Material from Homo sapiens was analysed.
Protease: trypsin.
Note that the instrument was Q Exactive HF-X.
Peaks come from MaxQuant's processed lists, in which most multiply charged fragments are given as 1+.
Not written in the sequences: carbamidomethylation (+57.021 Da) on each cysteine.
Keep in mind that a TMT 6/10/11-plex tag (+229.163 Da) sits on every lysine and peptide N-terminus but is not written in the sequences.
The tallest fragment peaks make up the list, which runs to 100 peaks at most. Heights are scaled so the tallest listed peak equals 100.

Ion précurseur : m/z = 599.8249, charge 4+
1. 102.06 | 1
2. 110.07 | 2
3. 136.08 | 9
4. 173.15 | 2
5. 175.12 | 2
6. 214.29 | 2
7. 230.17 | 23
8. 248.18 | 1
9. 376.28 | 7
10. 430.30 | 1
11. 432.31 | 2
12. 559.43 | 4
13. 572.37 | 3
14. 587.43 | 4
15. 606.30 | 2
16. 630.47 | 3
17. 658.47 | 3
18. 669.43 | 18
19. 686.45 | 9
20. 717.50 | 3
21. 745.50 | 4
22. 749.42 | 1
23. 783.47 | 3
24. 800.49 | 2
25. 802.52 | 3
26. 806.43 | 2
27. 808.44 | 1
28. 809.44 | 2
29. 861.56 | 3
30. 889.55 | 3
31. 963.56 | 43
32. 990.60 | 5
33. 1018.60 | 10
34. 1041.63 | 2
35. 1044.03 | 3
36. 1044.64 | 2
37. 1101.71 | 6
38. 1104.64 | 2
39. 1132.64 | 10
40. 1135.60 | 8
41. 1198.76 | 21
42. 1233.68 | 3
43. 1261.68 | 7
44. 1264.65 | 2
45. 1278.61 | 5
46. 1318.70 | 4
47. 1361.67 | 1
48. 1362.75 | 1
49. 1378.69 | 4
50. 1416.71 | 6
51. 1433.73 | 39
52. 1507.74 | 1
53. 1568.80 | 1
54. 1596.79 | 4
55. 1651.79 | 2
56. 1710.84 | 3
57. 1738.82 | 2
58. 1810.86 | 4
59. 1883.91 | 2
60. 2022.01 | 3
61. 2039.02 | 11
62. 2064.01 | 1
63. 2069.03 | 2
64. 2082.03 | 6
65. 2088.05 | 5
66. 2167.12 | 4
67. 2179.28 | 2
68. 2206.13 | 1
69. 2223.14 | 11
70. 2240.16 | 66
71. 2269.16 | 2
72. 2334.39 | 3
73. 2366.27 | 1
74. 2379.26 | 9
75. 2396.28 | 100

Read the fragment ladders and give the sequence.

Given a precursor m/z of 599.8249 and a charge of 4+, the neutral mass equals 2395.270 Da.

Reading the y ions from the C-terminus, with water plus a proton (19.018) as the start:
y1 376.28: +357.26 = K(+229.16)
y? 686.45: +310.17 = an open gap
y? 800.49: +114.04 = N
y? 963.56: +163.07 = Y
y? 1135.60: +172.04 = a gap, perhaps D + G
y? 1264.65: +129.05 = E
y? 1378.69: +114.04 = N
y? 1507.74: +129.05 = E
y? 1651.79: +144.05 = a gap, perhaps G + S
y? 1738.82: +87.03 = S
What remains between the final y ion and the whole peptide (MH+)? 657.46 = a gap, perhaps A + K(+229.16), after taking off the terminal +229.16

Starting from a proton (1.007), the b series reads from the N-terminus:
b1 587.43: +586.42 = K(+229.16) with the terminal +229.16
b2 658.47: +71.04 = A
b3 745.50: +87.03 = S
b4 802.52: +57.02 = G
b5 889.55: +87.03 = S
b6 1018.60: +129.05 = E
b7 1132.64: +114.04 = N
b8 1261.68: +129.04 = E
b9 1318.70: +57.02 = G
b10 1433.73: +115.03 = D
b11 1596.79: +163.06 = Y
b12 1710.84: +114.05 = N

The steps fix KASGSENEGDYN[310.17]K, where a mass stands for residues that they leave open.

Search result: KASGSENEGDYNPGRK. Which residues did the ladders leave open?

Gap 310.17 -> PGR (310.175)
Calculated mass 2395.270 Da; observed 2395.270 Da.

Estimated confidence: 99%
Assigned peaks: [(2396.28, "precursor"), (963.56, "y6"), (1433.73, "b10"), (230.17, "whole tag"), (669.43, "y4-NH3"), (1132.64, "b7"), (1018.60, "b6"), (136.08, "imm(Y)"), (686.45, "y4"), (1135.60, "y8"), (376.28, "y1"), (1261.68, "b8"), (1416.71, "b10-NH3"), (990.60, "a6"), (559.43, "a1"), (587.43, "b1"), (1318.70, "b9"), (745.50, "b3"), (1596.79, "b11"), (1378.69, "y10"), (1710.84, "b12"), (572.37, "y3-NH3"), (861.56, "a5"), (630.47, "a2"), (783.47, "y5-NH3"), (1233.68, "a8"), (889.55, "b5"), (658.47, "b2"), (802.52, "b4"), (717.50, "a3"), (800.49, "y5"), (1738.82, "y14"), (1651.79, "y13"), (1104.64, "a7"), (1264.65, "y9"), (1568.80, "a11"), (1507.74, "y11"), (1361.67, "y10-NH3"), (102.06, "imm(E)")]